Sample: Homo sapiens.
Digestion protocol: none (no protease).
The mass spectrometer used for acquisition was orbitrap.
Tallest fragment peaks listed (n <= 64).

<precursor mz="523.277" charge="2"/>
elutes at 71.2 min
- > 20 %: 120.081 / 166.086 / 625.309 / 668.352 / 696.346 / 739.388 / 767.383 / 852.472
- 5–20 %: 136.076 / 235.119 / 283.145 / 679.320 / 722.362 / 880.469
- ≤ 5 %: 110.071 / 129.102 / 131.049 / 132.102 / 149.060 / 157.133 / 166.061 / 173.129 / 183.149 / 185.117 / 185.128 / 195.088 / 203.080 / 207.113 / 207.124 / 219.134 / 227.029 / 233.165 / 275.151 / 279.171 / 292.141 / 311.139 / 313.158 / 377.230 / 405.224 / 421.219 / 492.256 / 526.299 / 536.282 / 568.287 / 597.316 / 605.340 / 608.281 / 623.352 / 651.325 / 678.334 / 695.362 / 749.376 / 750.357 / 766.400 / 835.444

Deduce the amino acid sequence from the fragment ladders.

Converting the precursor at m/z 523.277 (2+) to neutral mass gives 1044.539 Da.

b series, N-terminal residue first, counted from a proton (1.007):
b? 421.219: +420.212 = a gap (residues unknown)
b? 568.287: +147.068 = F
b? 625.309: +57.022 = G
b? 696.346: +71.037 = A
b? 767.383: +71.037 = A
b? 880.469: +113.086 = L/I
Subtract the last b ion from the whole peptide (MH+, less water): 147.07 = F

What the steps support is [420.212]FGAALF; they leave the rest open. Any L could be I.

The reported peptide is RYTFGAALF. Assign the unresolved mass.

RYT weighs 420.212, for the gap of 420.212.
The whole peptide comes to 1044.539 Da, against 1044.539 measured.

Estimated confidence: 99%
Matched peaks: 120.08 = imm(F); 136.08 = imm(Y); 157.13 = internal AL-CO; 166.09 = y1; 185.13 = internal AL; 279.17 = y2; 313.16 = b5++; 421.22 = b3; 568.29 = b4; 597.32 = a5; 608.28 = b5-NH3; 625.31 = b5; 668.35 = a6; 678.33 = b6-H2O; 679.32 = b6-NH3; 696.35 = b6; 739.39 = a7; 749.38 = b7-H2O; 750.36 = b7-NH3; 767.38 = b7; 852.47 = a8; 880.47 = b8